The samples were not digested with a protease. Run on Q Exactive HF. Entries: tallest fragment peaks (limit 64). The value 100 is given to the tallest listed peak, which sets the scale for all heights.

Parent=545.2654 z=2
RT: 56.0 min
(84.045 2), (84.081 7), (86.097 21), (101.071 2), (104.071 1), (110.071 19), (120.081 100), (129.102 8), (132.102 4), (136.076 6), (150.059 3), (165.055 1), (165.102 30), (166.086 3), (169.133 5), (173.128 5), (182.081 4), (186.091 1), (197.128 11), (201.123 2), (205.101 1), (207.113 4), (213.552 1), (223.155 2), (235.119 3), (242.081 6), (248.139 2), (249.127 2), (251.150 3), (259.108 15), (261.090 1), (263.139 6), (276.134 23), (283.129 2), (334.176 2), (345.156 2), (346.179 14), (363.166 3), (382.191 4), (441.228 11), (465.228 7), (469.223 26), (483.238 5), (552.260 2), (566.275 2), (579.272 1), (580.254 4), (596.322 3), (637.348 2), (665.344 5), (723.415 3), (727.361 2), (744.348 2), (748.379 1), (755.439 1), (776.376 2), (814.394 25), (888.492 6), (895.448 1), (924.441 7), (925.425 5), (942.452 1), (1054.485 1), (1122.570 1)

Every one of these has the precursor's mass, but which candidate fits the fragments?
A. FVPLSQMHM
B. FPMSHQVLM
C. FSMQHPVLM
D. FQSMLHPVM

D, that is, FQSMLHPVM. b and y ions that find a matching peak: 2 for A, 3 for B, 4 for C and 11 for D.

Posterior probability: 99%
Interpreted peaks:
84.045 imm. Q-NH3
86.097 imm. L/I
101.071 imm. Q
110.071 imm. H
120.081 imm. F
150.059 y1
169.133 int. PV-CO
197.128 int. PV
223.155 int. LH-CO
235.119 int. HP
248.139 a2
249.127 y2
251.150 int. LH
259.108 b2-NH3
276.134 b2
345.156 b3-H2O
346.179 y3
363.166 b3
382.191 int. MLH
465.228 y4-H2O
469.223 int. SMLH
483.238 y4
596.322 y5
727.361 y6
744.348 b6
814.394 y7
924.441 y8-H2O
925.425 y8-NH3
942.452 y8